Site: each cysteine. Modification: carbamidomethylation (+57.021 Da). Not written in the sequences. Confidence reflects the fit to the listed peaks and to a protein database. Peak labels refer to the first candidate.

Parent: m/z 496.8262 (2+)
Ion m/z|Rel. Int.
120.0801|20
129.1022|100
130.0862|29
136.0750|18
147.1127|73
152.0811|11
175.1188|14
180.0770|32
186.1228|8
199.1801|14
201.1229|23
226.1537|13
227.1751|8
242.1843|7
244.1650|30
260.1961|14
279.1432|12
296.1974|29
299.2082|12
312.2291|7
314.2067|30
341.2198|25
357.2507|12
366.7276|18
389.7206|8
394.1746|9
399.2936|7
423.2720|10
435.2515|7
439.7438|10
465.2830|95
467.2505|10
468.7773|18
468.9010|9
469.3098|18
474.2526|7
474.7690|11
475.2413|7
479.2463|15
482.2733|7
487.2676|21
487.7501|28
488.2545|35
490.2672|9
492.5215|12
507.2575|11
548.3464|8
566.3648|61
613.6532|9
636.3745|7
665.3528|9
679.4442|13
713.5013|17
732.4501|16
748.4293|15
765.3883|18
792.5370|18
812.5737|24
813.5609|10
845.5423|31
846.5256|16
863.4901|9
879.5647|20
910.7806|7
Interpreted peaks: 147.1127 y1, 244.1650 y2, 341.2198 y3, 469.3098 y4, 566.3648 y5, 679.4442 y6, 792.5370 y7, 879.5647 y8, 201.1229 b2, 314.2067 b3, 129.1022 y1-H2O, 130.0862 y1-NH3, 226.1537 y2-H2O, 296.1974 b3-H2O
Rank 1: ISLLPKPPK
Conf.: almost certain, 99%
Modified residues: none; Matched intensity: 39%; Bond coverage: 8 of 8; Observed mass: 991.638 Da; Residues the ladder does not order: none

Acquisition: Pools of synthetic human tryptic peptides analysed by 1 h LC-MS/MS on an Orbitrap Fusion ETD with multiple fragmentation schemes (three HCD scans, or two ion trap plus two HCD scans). Experimental condition: run type: standard. These are HCD spectra. These are synthetic peptides, not a digest.